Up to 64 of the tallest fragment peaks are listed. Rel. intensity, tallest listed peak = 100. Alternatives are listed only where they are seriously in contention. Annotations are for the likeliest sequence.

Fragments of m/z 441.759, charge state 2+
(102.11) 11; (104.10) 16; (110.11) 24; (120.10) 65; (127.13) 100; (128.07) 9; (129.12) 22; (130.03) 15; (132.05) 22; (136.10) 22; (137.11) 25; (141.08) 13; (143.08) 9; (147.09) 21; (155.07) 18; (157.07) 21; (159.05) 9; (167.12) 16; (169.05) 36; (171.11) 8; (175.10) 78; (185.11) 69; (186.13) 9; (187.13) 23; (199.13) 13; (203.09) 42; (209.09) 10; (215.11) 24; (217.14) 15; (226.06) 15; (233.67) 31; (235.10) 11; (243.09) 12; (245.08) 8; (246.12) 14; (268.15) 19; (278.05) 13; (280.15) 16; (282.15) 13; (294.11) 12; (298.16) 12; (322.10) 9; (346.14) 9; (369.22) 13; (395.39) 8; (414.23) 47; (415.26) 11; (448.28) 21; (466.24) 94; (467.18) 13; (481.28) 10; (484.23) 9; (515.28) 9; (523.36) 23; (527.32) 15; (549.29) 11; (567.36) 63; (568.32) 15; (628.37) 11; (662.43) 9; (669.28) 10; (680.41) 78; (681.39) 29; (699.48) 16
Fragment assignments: 185.11 is y1, 369.22 is y3, 466.24 is y4, 233.67 is y4^2, 567.36 is y5, 680.41 is y6, 203.09 is b2, 167.12 is y1-18, 280.15 is y2-18, 549.29 is y5-18, 662.43 is y6-18, 175.10 is a2, 298.16 is y2 or b3-18, 104.10 is imm M, 467.18 is y4 M+1, 568.32 is y5 M+1, 681.39 is y6 M+1
Best candidate: AMITPALR[Label:13C(6)15N(4)]
ID confidence: 99%
Chemical formula: C32[13C]6H69N7[15N]4O10S; Share of listed intensity explained: 41%; Order not fixed by the main ion series: A1-M2, A6-L7

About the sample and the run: The biological source of the sample is Homo sapiens. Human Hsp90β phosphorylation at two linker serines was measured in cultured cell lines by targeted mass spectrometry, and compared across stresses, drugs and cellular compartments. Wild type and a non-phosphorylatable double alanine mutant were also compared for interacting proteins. The spectra were recorded on Orbitrap Fusion. Expect fragment mass errors of up to 0.5 m/z.